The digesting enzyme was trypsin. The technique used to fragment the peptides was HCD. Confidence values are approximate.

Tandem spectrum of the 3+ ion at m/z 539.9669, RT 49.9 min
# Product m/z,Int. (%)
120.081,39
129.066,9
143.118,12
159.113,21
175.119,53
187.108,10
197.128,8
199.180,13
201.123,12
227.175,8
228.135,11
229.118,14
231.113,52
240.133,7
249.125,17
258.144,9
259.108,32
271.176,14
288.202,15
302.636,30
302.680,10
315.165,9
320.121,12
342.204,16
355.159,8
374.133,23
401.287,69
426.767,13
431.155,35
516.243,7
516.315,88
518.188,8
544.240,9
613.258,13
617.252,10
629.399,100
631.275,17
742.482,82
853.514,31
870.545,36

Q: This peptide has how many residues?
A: Its length is 14 residues.

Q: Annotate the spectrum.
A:
| m/z | ion |
|---|---|
| 175.119 | y1 |
| 288.202 | y2 |
| 401.287 | y3 |
| 516.315 | y4 |
| 629.399 | y5 |
| 742.482 | y6 |
| 870.545 | y7 |
| 271.176 | y2-NH3 |
| 853.514 | y7-NH3 |
| 426.767 | y7-H2O++ |
| 259.108 | b2-H2O |
| 374.133 | b3-H2O |
| 431.155 | b4-H2O |
| 544.240 | b5-H2O |
| 631.275 | b6-H2O |
| 249.125 | a2 |
| 159.113 | int SV-CO |
| 187.108 | int SV |
| 199.180 | int LL-CO |
| 201.123 | int LS |
| 227.175 | int LL |
| 228.135 | int VQ |
| 229.118 | int LD |
| 240.133 | int GLS-H2O |
| 258.144 | int GLS |
| 315.165 | int SVQ |
| 342.204 | int LLD |
| 120.081 | imm(F) |

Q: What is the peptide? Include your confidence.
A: EFDGLSVQLLDLIR (0.99)

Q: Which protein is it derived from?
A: Endophilin B1 (EmuJ_000550800, A0A068Y7A4), residues 220 to 233; number of other genes with the same peptide: 1.

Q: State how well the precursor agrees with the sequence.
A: The calculated m/z comes out at 539.9664, for an error of +0.9 ppm.

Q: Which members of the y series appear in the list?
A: y1, y2, y3, y4, y5, y6 and y7.